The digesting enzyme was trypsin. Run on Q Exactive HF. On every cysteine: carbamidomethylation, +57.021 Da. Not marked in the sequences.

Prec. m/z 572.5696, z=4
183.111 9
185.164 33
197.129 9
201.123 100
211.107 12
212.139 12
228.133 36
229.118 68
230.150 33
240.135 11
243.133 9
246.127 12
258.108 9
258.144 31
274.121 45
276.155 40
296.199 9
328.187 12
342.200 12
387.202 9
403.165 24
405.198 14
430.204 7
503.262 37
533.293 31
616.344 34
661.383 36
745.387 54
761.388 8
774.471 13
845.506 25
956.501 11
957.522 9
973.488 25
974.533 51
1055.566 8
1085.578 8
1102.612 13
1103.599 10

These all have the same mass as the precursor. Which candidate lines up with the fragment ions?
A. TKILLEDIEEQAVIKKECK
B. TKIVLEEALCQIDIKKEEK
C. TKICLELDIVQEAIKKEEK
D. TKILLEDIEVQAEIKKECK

C. Count of matched b and y ions: 1 for A, 6 for B, 13 for C and 1 for D.

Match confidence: 0.99
Assigned peaks:
- internal LD-CO, 201.123
- b2-H2O, 212.139
- internal VQ, 228.133
- internal LD, 229.118
- b2, 230.150
- b4-H2O 2+, 243.133
- internal IC-CO, 246.127
- internal QE, 258.108
- y2-H2O, 258.144
- internal IC, 274.121
- y2, 276.155
- internal DIV, 328.187
- internal LDI, 342.200
- internal ICL, 387.202
- internal CLE, 403.165
- y3, 405.198
- b4, 503.262
- y4, 533.293
- b5, 616.344
- y5, 661.383
- b6, 745.387
- y6, 774.471
- y7, 845.506
- y8-NH3, 957.522
- b8, 973.488
- y8, 974.533
- y9-NH3, 1085.578
- y9, 1102.612